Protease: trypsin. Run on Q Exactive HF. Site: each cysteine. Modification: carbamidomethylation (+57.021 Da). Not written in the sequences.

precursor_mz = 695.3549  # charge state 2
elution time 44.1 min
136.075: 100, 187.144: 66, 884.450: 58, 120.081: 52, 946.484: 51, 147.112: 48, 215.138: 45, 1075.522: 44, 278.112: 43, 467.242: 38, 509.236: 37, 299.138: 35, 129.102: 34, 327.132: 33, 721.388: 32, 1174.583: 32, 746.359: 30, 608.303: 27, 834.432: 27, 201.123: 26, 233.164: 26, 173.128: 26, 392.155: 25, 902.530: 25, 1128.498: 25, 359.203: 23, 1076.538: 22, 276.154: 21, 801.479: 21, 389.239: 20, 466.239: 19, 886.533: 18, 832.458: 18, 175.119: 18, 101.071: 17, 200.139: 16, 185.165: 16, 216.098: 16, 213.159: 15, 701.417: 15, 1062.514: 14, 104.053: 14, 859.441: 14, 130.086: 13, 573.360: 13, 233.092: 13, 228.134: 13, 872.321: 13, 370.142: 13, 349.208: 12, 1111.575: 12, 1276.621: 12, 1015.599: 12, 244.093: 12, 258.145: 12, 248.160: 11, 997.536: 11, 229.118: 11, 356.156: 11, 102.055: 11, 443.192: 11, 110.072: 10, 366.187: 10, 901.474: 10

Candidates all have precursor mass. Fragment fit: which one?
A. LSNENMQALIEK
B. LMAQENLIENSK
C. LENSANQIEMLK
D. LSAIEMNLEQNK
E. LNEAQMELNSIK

Choice A, LSNENMQALIEK. b and y ions matched: 8 for A, 3 for B, 3 for C, 3 for D and 4 for E.

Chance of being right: 0.99
Peak assignments:
* 147.112 = y1
* 129.102 = y1-H2O
* 201.123 = b2
* 173.128 = a2
* 276.154 = y2
* 389.239 = y3
* 832.458 = y7
* 101.071 = Q immonium
* 701.417 = y6
* 104.053 = M immonium
* 130.086 = y1-NH3
* 573.360 = y5
* 1276.621 = y11
* 258.145 = y2-H2O
* 102.055 = E immonium
Probably mixed in: YNNLYLVCTTK, 2+, precursor 694.85. Ions: y2 248.160, b2 278.112, y3 349.208, b3 392.155, y4 509.236, y5 608.303, y6 721.388, y7 884.450, y8 997.536, y9 1111.575